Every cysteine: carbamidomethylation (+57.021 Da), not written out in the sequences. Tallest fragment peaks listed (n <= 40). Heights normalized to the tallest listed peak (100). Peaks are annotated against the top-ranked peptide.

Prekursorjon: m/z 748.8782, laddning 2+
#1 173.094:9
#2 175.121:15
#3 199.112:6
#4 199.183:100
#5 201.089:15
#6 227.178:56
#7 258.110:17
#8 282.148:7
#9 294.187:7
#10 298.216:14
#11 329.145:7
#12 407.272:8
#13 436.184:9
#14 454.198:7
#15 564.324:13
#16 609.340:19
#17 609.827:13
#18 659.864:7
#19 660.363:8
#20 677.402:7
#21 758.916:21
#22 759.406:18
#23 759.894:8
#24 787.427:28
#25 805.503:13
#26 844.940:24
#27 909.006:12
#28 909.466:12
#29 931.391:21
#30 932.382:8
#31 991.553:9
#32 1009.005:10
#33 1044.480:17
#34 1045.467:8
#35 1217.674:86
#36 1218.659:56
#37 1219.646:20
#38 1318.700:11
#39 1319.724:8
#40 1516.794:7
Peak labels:
| m/z | ion |
|---|---|
| 175.121 | y1 +R |
| 931.391 | y7 |
| 1044.480 | y8 +I |
Best candidate: EPLLIDEDYYAR - low, 55%; alternatively something unlisted - low, 45%
Observed mass: 1495.742 Da

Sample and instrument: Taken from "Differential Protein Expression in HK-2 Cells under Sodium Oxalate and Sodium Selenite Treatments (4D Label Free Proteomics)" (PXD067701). The material is from Homo sapiens. The sample: strain: HK-2; material: cells. Enzymatic digestion was performed using trypsin. Mass spectrometer Q Exactive, fragmentation HCD.